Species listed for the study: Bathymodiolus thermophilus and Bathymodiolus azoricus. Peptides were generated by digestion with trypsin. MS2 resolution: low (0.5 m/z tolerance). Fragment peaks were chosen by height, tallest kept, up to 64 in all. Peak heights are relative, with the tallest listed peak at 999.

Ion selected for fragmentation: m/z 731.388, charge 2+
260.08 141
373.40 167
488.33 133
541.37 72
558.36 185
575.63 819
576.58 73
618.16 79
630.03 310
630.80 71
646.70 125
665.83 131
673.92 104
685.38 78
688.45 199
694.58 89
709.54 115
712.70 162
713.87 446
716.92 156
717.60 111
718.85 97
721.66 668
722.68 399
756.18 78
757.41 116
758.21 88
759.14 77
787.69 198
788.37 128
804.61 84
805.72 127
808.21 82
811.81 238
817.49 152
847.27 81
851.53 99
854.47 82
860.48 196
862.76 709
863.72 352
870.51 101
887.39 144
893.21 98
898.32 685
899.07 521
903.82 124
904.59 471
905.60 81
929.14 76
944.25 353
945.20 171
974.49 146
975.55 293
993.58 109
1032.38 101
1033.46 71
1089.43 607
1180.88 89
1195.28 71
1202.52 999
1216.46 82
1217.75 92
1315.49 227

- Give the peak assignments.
  488.33 is y4, 575.63 is y5 +S, 688.45 is y6 +I, 817.49 is y7 +E, 904.59 is y8 +S, 975.55 is y9 +A, 665.83 is y12(2+) +QLN, 558.36 is b5, 887.39 is b8 +SEI, 974.49 is b9 +S, 1315.49 is b12 +DLI, 541.37 is b5-17, 756.18 is b7-18, 757.41 is b7-17, 870.51 is b8-17, 260.08 is b2 or y2, 373.40 is y3 or b3, 1089.43 is y10 or b10, 1202.52 is y11 or b11, 576.58 is y5 iso1, 905.60 is y8 iso1

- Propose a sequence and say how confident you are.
  MQLNASEISDLIK (secure)

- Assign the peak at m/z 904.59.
  mz=904.59; ion=y8; description=the last 8 residues (SEISDLIK), charge 1+

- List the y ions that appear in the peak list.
  y4, y5, y6, y7, y8, y9 and y12.